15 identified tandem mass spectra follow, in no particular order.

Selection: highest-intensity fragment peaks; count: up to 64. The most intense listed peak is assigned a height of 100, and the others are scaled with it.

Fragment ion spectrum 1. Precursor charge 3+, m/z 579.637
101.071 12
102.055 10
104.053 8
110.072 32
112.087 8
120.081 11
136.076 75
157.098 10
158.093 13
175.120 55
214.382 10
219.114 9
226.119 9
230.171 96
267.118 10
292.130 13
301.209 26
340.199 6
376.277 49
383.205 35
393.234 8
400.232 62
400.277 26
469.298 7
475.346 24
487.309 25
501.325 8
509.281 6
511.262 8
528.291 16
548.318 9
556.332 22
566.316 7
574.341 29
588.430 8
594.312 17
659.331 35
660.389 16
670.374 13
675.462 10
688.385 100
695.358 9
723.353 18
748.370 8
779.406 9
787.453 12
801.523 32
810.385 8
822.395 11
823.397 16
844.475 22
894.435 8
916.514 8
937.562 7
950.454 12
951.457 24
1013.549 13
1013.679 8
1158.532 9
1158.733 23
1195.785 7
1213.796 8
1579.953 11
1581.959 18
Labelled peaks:
175.12  y1
400.23  y4
528.29  y5
659.33  y6
822.40  y7
950.45  y9
301.21  b1
400.28  b2
487.31  b3
574.34  b4
688.39  b5
787.45  b6
844.48  b7
158.09  y1-NH3
383.21  y4-NH3
511.26  y5-NH3
469.30  b3-H2O
556.33  b4-H2O
670.37  b5-H2O
660.39  a5
157.10  VG internal
226.12  QP internal
292.13  GAY internal
101.07  immonium Q
104.05  immonium M
112.09  immonium R-NH3
136.08  immonium Y
230.17  tag ion
Top hit: (+229.16)-AVSSNVGAYMQPGAR
Certainty: 99%
Molecular formula: C71[13C]4H122N21[15N]O23S | Cleavages seen: 12 of 14 | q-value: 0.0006 | Protein's organism: Homo sapiens

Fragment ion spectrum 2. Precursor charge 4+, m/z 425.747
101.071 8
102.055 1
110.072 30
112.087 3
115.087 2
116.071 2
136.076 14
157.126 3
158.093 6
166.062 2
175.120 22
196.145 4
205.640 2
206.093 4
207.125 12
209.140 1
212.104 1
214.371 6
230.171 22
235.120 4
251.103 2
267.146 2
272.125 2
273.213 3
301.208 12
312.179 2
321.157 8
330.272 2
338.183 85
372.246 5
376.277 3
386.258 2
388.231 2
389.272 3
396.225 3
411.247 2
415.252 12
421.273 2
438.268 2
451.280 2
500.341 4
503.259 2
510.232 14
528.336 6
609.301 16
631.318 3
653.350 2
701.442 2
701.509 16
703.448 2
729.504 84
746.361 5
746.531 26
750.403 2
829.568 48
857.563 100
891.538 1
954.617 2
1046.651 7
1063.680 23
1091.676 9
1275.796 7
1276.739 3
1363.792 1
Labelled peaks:
175.12  y1
338.18  y2
510.23  y4
609.30  y5
746.36  y6
301.21  b1
372.25  b2
729.50  b3
857.56  b4
954.62  b5
1091.68  b6
158.09  y1-NH3
321.16  y2-NH3
273.21  a1
701.51  a3
829.57  a4
1063.68  a6
207.13  PH-CO internal
235.12  PH internal
272.13  VGD internal
101.07  immonium Q
110.07  immonium H
112.09  immonium R-NH3
136.08  immonium Y
230.17  tag ion
Top hit: (+229.16)-AAK(+229.16)QPHVGDYR
Certainty: 99%
Molecular formula: C70[13C]8H124N20[15N]2O20 | Cleavages seen: 9 of 10 | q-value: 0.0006 | Protein's organism: Homo sapiens

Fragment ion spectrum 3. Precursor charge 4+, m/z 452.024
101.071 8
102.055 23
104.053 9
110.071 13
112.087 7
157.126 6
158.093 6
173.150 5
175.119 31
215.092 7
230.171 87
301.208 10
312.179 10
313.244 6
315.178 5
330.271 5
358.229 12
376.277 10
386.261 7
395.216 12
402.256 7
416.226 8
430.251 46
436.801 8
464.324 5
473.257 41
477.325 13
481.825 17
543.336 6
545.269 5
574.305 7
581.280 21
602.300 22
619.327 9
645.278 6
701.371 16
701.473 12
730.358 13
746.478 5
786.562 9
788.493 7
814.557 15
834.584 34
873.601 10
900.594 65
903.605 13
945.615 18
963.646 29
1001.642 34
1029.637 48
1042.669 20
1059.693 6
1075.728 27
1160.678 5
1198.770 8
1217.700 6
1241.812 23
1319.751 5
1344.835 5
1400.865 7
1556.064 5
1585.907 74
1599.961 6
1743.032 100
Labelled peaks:
376.28  y1
477.33  y2
834.58  y3
481.83  y4 2+
1075.73  y5
358.23  b1
473.26  b2
602.30  b3
730.36  b4
945.62  y4-NH3
574.31  a3
101.07  immonium Q
102.06  immonium E
230.17  tag ion
Top hit: (+229.16)-QDEQLQK(+229.16)TK(+229.16)
Certainty: 99%
Molecular formula: C70[13C]12H140N17[15N]3O24 | Cleavages seen: 8 of 8 | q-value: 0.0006 | Protein's organism: Homo sapiens

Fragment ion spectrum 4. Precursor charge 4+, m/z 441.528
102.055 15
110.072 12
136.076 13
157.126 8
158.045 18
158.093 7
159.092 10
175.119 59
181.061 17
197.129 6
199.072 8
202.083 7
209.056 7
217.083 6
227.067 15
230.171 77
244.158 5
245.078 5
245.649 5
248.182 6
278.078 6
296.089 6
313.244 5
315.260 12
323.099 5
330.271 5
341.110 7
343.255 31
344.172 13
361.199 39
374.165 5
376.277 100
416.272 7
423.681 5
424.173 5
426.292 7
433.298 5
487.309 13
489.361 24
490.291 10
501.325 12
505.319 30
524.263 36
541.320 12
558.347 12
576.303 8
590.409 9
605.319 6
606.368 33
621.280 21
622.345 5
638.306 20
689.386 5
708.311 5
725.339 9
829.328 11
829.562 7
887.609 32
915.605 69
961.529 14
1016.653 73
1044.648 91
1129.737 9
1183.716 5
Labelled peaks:
376.28  y1
505.32  y2
606.37  y3
343.26  b1
501.33  b3
558.35  b4
915.61  b5
1044.65  b6
487.31  y2-H2O
244.16  y2-H2O 2+
426.29  b2-H2O
315.26  a1
887.61  a5
1016.65  a6
102.06  immonium E
230.17  tag ion
Top hit: (+229.16)-LTGGK(+229.16)EITEK(+229.16)
Certainty: 99%
Molecular formula: C70[13C]12H142N15[15N]3O23 | Cleavages seen: 8 of 9 | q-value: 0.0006 | Protein's organism: Homo sapiens

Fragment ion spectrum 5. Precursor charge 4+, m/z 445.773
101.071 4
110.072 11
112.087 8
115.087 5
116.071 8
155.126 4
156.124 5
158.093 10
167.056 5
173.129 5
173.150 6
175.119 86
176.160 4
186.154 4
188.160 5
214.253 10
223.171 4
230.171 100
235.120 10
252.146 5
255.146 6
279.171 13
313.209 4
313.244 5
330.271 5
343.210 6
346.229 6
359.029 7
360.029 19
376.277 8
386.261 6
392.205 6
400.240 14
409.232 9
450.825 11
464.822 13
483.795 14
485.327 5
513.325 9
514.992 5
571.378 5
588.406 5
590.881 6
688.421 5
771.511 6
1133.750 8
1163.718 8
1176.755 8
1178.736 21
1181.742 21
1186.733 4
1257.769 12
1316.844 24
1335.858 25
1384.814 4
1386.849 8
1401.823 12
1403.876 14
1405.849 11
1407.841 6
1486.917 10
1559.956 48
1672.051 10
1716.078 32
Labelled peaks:
175.12  y1
1316.84  y7
1403.88  y8
158.09  y1-NH3
1186.73  y6-NH3
1386.85  y8-NH3
400.24  b2-CH4SO
513.33  b3-CH4SO
101.07  immonium Q
112.09  immonium R-NH3
230.17  tag ion
Top hit: (+229.16)-M(+15.99)SLAQK(+229.16)K(+229.16)DR
Certainty: 90%
Molecular formula: C68[13C]12H141N18[15N]3O21S | Cleavages seen: 3 of 8 | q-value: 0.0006 | Protein's organism: Homo sapiens

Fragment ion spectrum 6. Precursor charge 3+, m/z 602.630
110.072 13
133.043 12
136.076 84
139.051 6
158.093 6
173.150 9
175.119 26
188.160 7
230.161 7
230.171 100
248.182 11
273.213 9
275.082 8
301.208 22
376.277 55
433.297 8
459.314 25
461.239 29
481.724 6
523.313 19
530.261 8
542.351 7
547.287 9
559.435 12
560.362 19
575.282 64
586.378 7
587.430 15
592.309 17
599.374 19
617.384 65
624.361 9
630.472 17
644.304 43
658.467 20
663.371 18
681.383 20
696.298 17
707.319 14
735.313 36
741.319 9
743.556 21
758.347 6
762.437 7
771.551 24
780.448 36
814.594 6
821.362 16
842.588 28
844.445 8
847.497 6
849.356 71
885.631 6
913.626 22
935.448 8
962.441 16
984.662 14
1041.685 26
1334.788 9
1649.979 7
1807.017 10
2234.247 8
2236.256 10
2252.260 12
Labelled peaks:
376.28  y1
523.31  y2
624.36  y3
681.38  y4
844.45  y5
301.21  b1
461.24  b2
575.28  b3
735.31  b4
849.36  b5
962.44  b6
459.31  y2-CH4SO
560.36  y3-CH4SO
617.38  y4-CH4SO
663.37  y4-H2O
780.45  y5-CH4SO
273.21  a1
547.29  a3
707.32  a4
821.36  a5
133.04  immonium C(cam)
136.08  immonium Y
230.17  tag ion
Top hit: (+229.16)-AC(+57.02)NC(+57.02)NLYGTM(+15.99)K(+229.16)
Certainty: 99%
Molecular formula: C69[13C]8H126N18[15N]2O23S3 | Cleavages seen: 10 of 10 | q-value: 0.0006 | Protein's organism: Homo sapiens

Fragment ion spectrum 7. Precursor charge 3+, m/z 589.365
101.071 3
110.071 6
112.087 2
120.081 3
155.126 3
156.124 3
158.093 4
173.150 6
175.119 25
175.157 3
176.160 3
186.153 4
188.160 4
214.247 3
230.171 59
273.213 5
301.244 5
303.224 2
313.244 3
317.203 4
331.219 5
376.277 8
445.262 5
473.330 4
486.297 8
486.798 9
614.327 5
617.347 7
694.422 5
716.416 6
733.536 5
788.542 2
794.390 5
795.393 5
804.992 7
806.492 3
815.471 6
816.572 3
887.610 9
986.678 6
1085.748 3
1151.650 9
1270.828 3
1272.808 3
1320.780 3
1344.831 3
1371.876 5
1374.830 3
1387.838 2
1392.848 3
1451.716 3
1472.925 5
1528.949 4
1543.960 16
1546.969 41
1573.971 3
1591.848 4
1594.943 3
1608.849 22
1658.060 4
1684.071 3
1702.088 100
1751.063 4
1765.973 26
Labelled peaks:
376.28  y1
733.54  y2
331.22  b1
617.35  b4
716.42  b5
816.57  y3-CH4SO
887.61  y4-CH4SO
986.68  y5-CH4SO
1085.75  y6-CH4SO
1270.83  y8-CH4SO
1371.88  y9-CH4SO
303.22  a1
101.07  immonium Q
230.17  tag ion
Top hit: (+229.16)-TTGQVVAM(+15.99)K(+229.16)K(+229.16)
Certainty: 90%
Molecular formula: C69[13C]12H143N16[15N]3O21S | Cleavages seen: 5 of 9 | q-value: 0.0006 | Protein's organism: Homo sapiens

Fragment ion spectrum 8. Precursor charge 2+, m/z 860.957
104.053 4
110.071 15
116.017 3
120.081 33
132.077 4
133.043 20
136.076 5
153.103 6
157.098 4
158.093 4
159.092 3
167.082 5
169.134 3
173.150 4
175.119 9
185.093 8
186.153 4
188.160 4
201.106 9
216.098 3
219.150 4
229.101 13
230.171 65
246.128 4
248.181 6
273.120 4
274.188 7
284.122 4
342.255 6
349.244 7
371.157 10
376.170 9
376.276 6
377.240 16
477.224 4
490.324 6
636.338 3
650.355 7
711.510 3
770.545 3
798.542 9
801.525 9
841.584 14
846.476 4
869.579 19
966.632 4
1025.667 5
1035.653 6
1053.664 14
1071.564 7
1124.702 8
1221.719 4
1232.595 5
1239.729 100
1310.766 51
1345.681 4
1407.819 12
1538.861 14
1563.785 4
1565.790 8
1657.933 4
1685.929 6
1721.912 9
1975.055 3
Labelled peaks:
175.12  y1
477.22  y4
1071.56  y10
377.24  b1
490.32  b2
650.36  b3
846.48  b5
158.09  y1-NH3
349.24  a1
104.05  immonium M
120.08  immonium F
133.04  immonium C(cam)
230.17  tag ion
Top hit: (+229.16)-FIC(+57.02)PVVGLEMNGR
Certainty: 99%
Molecular formula: C73[13C]4H126N19[15N]O20S2 | Cleavages seen: 6 of 12 | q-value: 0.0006 | Protein's organism: Homo sapiens

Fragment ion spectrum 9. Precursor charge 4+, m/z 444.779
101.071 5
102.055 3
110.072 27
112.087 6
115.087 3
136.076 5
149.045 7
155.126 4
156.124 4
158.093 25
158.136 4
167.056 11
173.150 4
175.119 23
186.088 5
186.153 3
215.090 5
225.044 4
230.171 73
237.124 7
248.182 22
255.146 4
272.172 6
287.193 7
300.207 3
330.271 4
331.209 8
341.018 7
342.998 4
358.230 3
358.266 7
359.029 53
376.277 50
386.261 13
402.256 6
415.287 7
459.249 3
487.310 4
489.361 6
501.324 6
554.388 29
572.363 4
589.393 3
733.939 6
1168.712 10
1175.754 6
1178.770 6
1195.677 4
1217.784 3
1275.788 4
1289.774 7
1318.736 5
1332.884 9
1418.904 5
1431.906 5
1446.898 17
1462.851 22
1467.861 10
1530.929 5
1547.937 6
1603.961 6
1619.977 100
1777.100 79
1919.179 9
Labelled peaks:
175.12  y1
331.21  y3
1431.91  y9
1217.78  b5
158.09  y1-NH3
102.06  immonium E
112.09  immonium R-NH3
230.17  tag ion
Top hit: (+229.16)-DK(+229.16)GK(+229.16)TVEVGR
Certainty: 90%
Molecular formula: C69[13C]12H141N18[15N]3O22 | Cleavages seen: 4 of 9 | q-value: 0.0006

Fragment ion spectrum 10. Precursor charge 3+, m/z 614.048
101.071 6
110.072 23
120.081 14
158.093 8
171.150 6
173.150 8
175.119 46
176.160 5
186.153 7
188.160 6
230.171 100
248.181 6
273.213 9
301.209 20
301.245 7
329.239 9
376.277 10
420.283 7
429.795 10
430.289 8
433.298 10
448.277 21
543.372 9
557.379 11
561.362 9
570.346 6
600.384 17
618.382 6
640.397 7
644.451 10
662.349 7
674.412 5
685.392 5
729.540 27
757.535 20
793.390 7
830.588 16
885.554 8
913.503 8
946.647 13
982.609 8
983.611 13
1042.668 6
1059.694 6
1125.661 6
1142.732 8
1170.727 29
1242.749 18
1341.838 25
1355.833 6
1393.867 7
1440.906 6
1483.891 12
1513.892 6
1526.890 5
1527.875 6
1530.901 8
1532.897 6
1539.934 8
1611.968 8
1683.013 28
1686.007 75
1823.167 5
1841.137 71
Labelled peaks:
376.28  y1
433.30  y2
946.65  y5
640.40  y8 2+
1539.93  y10
301.21  b1
448.28  b2
561.36  b3
618.38  b4
273.21  a1
420.28  a2
120.08  immonium F
230.17  tag ion
Top hit: (+229.16)-AFIGFEGVK(+229.16)GK(+229.16)
Certainty: 90%
Molecular formula: C79[13C]12H145N16[15N]3O20 | Cleavages seen: 7 of 10 | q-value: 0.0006 | Protein's organism: Homo sapiens

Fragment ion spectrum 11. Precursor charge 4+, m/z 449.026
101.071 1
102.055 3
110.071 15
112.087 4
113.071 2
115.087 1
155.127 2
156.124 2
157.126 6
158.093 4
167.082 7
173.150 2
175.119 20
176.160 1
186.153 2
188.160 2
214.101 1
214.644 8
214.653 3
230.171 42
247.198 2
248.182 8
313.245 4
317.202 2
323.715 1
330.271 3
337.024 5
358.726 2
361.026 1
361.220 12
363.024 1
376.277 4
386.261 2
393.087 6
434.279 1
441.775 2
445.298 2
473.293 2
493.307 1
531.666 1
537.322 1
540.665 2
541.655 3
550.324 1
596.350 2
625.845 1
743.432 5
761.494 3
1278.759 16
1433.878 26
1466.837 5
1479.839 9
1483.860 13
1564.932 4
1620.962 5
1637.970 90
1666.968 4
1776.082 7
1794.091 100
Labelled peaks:
175.12  y1
361.22  y3
317.20  b1
761.49  b3
158.09  y1-NH3
101.07  immonium Q
112.09  immonium R-NH3
230.17  tag ion
Top hit: (+229.16)-SSK(+229.16)QAK(+229.16)DVSR
Certainty: 90%
Molecular formula: C68[13C]12H140N19[15N]3O23 | Cleavages seen: 4 of 9 | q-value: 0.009 | Protein's organism: Homo sapiens

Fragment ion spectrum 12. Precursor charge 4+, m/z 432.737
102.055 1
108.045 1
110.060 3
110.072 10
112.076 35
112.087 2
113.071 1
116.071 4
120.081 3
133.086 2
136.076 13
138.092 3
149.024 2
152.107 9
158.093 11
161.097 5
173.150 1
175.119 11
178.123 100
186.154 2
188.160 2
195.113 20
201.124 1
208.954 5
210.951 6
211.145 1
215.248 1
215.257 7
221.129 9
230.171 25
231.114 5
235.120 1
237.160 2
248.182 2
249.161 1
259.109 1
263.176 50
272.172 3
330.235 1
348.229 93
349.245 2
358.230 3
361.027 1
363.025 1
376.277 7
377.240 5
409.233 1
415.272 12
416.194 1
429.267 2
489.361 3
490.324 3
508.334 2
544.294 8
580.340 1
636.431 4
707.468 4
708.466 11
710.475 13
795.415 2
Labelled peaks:
175.12  y1
272.17  y2
409.23  y3
795.42  y7
358.23  b1
429.27  b2
544.29  b3
158.09  y1-NH3
330.24  a1
102.06  immonium E
110.07  immonium H
112.09  immonium R-NH3
136.08  immonium Y
230.17  tag ion
Top hit: (+229.16)-QADLYISEGLHPR
Certainty: 90%
Molecular formula: C74[13C]4H123N20[15N]O23 | Cleavages seen: 7 of 12 | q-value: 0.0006

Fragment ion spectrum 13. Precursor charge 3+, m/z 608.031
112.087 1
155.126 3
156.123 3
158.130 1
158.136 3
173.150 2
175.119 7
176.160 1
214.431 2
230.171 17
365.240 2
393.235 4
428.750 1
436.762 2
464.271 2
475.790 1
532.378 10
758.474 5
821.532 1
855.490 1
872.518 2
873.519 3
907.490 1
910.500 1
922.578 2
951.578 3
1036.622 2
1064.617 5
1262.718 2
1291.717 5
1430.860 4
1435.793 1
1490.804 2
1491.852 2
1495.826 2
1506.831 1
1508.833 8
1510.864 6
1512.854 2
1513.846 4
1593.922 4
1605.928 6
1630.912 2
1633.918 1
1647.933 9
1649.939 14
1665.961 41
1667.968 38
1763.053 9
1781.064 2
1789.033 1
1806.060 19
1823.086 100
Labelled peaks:
175.12  y1
532.38  y2
758.47  y4
872.52  y5
436.76  y5 2+
393.24  b1
464.27  b2
821.53  b3
475.79  b4 2+
1064.62  b5
855.49  y5-NH3
365.24  a1
1036.62  a5
112.09  immonium R-NH3
230.17  tag ion
Top hit: (+229.16)-YAK(+229.16)ENPEK(+229.16)R
Certainty: 90%
Molecular formula: C73[13C]12H139N18[15N]3O22 | Cleavages seen: 7 of 8 | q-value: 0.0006 | Protein's organism: Homo sapiens

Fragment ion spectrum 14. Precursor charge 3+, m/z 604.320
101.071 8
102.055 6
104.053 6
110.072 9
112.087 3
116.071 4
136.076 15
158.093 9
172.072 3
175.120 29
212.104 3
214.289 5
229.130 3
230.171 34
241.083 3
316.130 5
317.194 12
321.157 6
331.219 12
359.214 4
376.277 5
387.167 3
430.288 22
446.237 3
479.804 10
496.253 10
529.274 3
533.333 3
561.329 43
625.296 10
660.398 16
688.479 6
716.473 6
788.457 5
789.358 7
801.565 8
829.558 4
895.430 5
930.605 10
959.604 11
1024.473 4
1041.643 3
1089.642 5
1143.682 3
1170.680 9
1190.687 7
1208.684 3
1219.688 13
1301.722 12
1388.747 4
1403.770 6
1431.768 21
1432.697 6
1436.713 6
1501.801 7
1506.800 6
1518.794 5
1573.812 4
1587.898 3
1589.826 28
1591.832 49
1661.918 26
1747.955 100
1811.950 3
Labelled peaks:
175.12  y1
317.19  y3
446.24  y4
359.21  b1
716.47  b2
829.56  b3
479.80  b4 2+
1089.64  b5
158.09  y1-NH3
229.13  y2-NH3
529.27  y5-CH4SO
789.36  y7-CH4SO
1388.75  y10-CH4SO
1301.72  b7-CH4SO
1501.80  b9-CH4SO
331.22  a1
688.48  a2
801.57  a3
102.06  immonium E
104.05  immonium M
112.09  immonium R-NH3
230.17  tag ion
Top hit: (+229.16)-EK(+229.16)LEMEM(+15.99)EAAR
Certainty: 90%
Alternatives: (+229.16)-EK(+229.16)LEM(+15.99)EMEAAR (prob. 5%)
These differ only in where the modification sits.
Molecular formula: C70[13C]8H133N17[15N]2O25S2 | Cleavages seen: 8 of 10 | Protein's organism: Homo sapiens

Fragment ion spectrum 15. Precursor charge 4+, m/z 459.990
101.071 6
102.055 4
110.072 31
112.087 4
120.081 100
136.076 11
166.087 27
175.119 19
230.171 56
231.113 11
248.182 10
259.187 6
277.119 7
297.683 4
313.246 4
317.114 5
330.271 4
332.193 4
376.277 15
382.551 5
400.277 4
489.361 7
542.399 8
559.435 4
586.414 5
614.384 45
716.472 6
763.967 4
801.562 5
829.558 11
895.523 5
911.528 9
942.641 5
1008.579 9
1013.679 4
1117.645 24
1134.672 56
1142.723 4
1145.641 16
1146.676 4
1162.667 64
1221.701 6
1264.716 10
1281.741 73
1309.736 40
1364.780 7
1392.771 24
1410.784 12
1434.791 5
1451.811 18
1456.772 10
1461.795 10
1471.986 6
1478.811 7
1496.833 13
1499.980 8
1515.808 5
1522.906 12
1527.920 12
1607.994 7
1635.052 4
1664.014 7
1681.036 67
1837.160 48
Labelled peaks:
166.09  y1
614.38  b3
1162.67  b8
1309.74  b9
1456.77  b10
277.12  y2-NH3
911.53  b6-NH3
1008.58  b7-NH3
1145.64  b8-NH3
1392.77  b10-CH4SO
1134.67  a8
1281.74  a9
101.07  immonium Q
110.07  immonium H
112.09  immonium R-NH3
120.08  immonium F
230.17  tag ion
Top hit: (+229.16)-RLDSARPHFM(+15.99)SQF
Certainty: 90%
Molecular formula: C78[13C]4H126N23[15N]O22S | Cleavages seen: 5 of 12 | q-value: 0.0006 | Protein's organism: Homo sapiens

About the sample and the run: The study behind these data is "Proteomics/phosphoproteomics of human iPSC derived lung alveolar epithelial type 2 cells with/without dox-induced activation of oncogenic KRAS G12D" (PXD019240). The analysed material came from Homo sapiens. Enzyme used for proteolysis: trypsin. For these measurements the instrument was Q Exactive HF-X. Charge deconvolution was applied to those fragments whose charge was readable.